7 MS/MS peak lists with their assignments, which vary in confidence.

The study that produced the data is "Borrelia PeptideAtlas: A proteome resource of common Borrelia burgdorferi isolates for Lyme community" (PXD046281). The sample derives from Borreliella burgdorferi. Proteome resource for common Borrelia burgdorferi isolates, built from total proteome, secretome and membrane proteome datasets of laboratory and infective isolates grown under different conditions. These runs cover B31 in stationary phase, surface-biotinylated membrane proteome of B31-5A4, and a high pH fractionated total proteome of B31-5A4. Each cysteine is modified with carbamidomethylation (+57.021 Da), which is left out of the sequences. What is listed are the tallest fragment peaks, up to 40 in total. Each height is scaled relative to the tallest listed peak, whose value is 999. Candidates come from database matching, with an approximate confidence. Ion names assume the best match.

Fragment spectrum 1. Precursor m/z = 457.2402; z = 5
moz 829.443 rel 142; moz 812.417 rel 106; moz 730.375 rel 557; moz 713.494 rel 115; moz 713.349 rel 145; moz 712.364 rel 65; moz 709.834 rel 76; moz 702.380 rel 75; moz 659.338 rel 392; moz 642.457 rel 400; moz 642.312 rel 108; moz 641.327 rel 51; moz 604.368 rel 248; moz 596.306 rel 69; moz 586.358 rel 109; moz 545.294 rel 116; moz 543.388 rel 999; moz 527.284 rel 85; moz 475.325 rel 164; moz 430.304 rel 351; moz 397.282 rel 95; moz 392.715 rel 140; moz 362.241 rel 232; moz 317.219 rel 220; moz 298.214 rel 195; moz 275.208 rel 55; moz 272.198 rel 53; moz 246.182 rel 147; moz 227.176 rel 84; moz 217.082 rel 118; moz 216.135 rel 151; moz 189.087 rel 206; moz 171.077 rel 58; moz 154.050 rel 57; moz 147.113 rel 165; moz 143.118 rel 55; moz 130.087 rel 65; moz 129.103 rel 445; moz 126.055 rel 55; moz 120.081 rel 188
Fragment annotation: no assignments
ID: no reliable match

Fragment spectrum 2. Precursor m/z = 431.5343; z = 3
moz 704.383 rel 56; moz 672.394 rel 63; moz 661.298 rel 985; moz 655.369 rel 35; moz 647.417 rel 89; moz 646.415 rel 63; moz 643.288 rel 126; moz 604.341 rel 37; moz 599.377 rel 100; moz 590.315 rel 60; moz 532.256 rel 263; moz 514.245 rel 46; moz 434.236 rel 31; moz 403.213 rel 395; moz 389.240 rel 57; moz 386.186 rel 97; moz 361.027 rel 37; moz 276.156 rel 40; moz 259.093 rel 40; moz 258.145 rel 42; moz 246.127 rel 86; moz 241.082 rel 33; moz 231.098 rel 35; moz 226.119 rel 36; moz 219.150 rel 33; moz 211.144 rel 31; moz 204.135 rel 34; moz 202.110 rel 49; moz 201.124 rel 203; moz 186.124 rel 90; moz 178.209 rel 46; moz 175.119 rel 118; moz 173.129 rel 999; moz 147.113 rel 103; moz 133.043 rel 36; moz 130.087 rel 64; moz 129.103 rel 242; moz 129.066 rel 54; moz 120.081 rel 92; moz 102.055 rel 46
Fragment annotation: no assignments
ID: unknown

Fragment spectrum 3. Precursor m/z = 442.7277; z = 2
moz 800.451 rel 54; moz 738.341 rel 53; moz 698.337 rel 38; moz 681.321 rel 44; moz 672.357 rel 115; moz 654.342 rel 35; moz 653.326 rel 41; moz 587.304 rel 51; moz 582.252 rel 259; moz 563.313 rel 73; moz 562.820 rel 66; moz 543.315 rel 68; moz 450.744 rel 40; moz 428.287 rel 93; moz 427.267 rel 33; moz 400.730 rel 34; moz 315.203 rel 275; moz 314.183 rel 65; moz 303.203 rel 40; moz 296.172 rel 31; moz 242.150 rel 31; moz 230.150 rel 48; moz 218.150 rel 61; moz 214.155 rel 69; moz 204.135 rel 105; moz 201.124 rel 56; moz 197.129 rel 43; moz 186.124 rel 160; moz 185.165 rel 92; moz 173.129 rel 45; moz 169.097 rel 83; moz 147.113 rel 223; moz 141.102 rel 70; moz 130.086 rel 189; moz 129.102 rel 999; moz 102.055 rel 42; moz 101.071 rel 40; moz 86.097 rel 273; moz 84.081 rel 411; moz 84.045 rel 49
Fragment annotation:
147.113: y1 +K
230.150: b2 +KT
738.341: b6
129.102: y1-H2O
130.086: y1-NH3
428.287: y4-H3PO4
84.045: imm E-H2O
84.081: imm K-NH3
86.097: imm L/I
102.055: imm E
ID: KTEVS(+79.97)IK
Reliability: probable, 85%
Runners-up: KT(+79.97)EVSIK [unlikely, 10%]

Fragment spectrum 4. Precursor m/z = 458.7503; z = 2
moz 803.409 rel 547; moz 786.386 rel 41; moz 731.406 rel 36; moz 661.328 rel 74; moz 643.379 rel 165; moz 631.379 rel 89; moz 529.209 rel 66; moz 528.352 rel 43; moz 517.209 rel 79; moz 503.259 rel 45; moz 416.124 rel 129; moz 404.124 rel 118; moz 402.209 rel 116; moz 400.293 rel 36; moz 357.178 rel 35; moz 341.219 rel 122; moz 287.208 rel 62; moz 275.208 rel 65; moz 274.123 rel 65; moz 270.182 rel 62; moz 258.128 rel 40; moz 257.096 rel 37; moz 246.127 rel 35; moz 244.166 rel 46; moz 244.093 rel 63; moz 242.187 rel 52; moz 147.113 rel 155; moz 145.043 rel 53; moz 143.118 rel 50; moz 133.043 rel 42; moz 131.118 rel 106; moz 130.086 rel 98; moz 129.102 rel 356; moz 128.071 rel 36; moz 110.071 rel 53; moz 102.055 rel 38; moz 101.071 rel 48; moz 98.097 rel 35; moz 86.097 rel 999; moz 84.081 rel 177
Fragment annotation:
147.113: y1 +K
275.208: y2 +K
416.124: b3 +TAY(+79.97)
529.209: b4 +I
129.102: y1-H2O
130.086: y1-NH3
84.081: imm K-NH3
86.097: imm L/I
ID: TAY(+79.97)IIKK
Reliability: probable, 90%
Runners-up: T(+79.97)AYIIKK [unlikely, 10%]

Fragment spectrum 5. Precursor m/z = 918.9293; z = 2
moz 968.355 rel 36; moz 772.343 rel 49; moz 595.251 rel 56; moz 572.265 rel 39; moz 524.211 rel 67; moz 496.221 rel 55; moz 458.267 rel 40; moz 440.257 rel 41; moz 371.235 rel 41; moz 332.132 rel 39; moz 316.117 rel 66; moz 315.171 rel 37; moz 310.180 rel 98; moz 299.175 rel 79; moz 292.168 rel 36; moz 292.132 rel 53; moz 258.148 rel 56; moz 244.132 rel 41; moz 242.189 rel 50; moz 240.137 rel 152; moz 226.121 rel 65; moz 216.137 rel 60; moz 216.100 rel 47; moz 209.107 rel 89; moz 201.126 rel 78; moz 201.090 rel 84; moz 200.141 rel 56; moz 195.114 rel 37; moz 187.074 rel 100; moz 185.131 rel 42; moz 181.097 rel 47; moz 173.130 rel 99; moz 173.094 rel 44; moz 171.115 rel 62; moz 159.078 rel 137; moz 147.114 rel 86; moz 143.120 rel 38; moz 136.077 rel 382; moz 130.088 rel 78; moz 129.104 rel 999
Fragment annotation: no assignments
ID: unidentified

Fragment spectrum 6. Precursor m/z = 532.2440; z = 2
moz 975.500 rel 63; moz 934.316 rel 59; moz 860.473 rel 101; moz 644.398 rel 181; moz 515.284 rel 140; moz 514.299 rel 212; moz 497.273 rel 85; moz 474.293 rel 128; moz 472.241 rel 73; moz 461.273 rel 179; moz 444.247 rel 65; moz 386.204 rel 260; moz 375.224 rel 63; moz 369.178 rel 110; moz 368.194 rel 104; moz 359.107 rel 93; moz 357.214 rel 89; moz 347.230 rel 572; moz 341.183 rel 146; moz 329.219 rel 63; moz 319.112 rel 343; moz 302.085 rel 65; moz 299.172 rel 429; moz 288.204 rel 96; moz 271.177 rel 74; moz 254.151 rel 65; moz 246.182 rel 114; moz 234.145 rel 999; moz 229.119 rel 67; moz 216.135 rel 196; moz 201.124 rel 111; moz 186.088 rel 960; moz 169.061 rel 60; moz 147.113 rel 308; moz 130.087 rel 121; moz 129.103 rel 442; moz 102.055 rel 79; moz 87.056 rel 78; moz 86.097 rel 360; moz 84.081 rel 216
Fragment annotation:
147.113: y1 +K
234.145: y2 +S
347.230: y3 +L
461.273: y4 +N
129.103: y1-H2O
130.087: y1-NH3
216.135: y2-H2O
329.219: y3-H2O
444.247: y4-NH3
84.081: imm K-NH3
86.097: imm L/I
87.056: imm N
ID: KS(+79.97)YGSNLSK
Reliability: possible, 45%
Runners-up: KSY(+79.97)GSNLSK [possible, 40%]; KSYGS(+79.97)NLSK [unlikely, 10%]

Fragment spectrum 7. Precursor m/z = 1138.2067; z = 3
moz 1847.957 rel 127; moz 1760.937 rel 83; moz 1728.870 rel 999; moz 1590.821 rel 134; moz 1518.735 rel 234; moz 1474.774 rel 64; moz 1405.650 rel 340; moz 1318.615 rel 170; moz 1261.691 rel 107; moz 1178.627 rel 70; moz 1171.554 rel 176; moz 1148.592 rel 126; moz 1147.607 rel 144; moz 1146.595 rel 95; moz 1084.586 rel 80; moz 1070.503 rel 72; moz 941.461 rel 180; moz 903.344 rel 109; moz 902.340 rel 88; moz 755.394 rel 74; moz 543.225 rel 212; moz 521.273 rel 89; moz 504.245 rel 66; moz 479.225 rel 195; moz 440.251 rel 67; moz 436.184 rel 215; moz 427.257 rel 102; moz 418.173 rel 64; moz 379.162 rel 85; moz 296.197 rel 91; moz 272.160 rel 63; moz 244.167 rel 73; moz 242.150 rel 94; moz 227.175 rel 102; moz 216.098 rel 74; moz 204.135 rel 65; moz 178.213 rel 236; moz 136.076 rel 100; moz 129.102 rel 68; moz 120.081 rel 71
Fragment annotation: no assignments
ID: unassigned